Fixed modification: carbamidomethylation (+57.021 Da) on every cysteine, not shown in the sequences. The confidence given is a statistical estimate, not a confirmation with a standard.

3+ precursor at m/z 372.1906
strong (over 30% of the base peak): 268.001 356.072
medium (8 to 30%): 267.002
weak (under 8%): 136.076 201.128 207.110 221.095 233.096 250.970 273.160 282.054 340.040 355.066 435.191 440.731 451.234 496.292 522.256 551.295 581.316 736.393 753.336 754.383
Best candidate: AAAAAAGPEMVR, probability 85%
Theoretical neutral mass: 1113.5601 Da
Error: -9.1 ppm
Cleavages seen: 3 of 11
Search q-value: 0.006
Neutral mass: 1113.550 Da
Fragment annotation:
| m/z | ion |
|---|---|
| 451.23 | y9++ |
| 522.26 | y11++ |
| 581.32 | b8 |

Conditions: Proteolytic enzyme: trypsin.